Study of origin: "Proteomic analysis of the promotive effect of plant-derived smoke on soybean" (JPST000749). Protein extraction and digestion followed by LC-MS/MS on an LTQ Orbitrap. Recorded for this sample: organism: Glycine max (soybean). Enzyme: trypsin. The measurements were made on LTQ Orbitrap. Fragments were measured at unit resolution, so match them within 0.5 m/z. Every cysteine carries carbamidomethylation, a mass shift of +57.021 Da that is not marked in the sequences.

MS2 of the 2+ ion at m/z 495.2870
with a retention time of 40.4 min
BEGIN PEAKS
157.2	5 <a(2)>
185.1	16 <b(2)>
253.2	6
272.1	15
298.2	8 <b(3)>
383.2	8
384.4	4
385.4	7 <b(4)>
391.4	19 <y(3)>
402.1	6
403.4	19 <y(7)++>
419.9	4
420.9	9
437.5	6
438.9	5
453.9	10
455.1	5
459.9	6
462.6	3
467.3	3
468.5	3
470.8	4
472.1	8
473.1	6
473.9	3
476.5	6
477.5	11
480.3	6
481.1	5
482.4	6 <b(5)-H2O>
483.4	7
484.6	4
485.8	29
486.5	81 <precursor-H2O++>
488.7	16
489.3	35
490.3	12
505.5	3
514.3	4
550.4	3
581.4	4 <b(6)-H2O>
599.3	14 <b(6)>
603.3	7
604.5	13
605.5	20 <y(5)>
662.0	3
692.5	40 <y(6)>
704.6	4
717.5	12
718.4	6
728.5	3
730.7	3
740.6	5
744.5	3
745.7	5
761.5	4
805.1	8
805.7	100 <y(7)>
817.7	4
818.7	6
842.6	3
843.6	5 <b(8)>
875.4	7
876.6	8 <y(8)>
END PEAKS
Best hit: LALSDVPFK
Posterior probability: 99%
Elemental formula: C47H76N10O13 | Monoisotopic mass: 988.5593 Da | Precursor error: +0.1 ppm | Backbone bonds with an ion: 6 of 8 | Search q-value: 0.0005 | Observed mass: 988.559 Da | Order taken from the database: D5-V6, P7-F8